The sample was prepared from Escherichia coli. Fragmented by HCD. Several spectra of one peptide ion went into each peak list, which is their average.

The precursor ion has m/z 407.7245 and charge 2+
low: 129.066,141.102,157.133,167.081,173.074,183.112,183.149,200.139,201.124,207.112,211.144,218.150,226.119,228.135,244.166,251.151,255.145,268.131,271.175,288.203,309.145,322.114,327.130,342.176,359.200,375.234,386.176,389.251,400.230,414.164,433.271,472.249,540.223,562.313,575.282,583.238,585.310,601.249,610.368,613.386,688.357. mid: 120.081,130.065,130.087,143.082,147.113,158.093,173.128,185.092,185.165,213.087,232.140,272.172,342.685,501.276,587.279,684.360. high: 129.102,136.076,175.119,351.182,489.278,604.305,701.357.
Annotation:
ion	m/z
y1 +R	175.119
y2 +L	288.203
y3 +S	375.234
y4 +N	489.278
y5 +D	604.305
y6 +P	701.357
y6²⁺	351.182
b2 +IP	211.144
y1-NH3	158.093
y2-NH3	271.175
y4-NH3	472.249
y5-NH3	587.279
y6-H2O²⁺	342.176
a2	183.149
int. SL-CO	173.128
int. SL-H2O	183.112
int. PD-CO	185.092
int. SL	201.124
int. PD	213.087
int. PDN	327.130
int. PDNS	414.164
Rank 1: IPDNSLR
Posterior probability: 0.99
Next best: none close
Modifications: none | Chemical formula: C34H59N11O12 | Monoisotopic mass: 813.4345 Da | Share of listed intensity explained: 56% | Cleavages seen: 6 of 6 | Species: Escherichia coli | Order not shown by the fragments: none